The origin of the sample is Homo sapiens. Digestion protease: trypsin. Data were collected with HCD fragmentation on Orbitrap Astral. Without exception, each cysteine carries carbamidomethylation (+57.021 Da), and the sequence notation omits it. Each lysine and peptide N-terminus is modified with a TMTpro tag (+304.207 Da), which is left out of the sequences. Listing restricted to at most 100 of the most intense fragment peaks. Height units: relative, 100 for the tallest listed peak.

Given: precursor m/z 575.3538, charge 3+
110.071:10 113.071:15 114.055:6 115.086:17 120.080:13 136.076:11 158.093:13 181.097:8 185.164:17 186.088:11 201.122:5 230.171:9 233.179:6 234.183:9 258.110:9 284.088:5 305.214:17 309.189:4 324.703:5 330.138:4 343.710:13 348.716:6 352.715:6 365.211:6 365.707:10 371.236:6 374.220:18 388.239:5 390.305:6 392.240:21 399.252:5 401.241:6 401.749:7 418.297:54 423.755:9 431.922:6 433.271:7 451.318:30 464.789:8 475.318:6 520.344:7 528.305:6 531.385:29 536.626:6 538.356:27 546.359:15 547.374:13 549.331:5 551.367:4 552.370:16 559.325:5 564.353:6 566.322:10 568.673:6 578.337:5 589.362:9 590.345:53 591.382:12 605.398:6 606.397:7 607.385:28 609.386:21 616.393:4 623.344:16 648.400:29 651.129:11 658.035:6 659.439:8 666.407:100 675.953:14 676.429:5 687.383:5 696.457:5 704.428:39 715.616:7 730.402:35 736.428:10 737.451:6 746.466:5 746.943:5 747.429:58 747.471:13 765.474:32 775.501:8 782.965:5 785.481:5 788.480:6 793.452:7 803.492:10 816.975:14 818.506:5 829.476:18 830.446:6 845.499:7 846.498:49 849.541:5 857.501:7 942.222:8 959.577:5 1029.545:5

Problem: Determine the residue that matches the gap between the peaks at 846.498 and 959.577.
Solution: That is a gap of 113.079, so it matches leucine or isoleucine (L/I) (residue mass 113.084).

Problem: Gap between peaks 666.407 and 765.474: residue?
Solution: The interval measures 99.067 and matches valine (V), residue mass 99.068.

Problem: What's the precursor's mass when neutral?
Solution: 1723.040 Da; that is (m/z − 1.00728) times 3.

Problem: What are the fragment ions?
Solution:
- y1 +K, 451.318
- y2 +T, 552.370
- y3 +G, 609.386
- y4 +G, 666.407
- y5 +V, 765.474
- b1 +L, 418.297
- b2 +G, 475.318
- b3 +D, 590.345
- b4 +R[Deamidated], 747.429
- b4++, 374.220
- b5 +V, 846.498
- b5++, 423.755
- b6 +L, 959.577
- y3-H2O, 591.382
- y4-H2O, 648.400
- y4-H2O++, 324.703
- y5-H2O, 747.471
- b4-NH3, 730.402
- b4-H2O++, 365.211
- b4-NH3++, 365.707
- b5-NH3, 829.476
- b8-H2O++, 549.331
- b9-NH3++, 578.337
- a1, 390.305
- a5, 818.506
- internal GDR[Deamidated], 330.138
- intact tag, 305.214

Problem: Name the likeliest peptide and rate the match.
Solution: LGDR[Deamidated]VLVGGTK (prob. 0.85)

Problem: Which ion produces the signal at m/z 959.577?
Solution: m/z 959.577 = b6; the first 6 residues (LGDRVL), charge 1+.

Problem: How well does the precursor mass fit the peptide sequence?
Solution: Theory gives m/z 575.3569; the error is then -5.4 ppm.

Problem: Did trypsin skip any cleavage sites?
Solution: Zero.

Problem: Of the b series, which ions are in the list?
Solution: b1, b2, b3, b4, b5 and b6.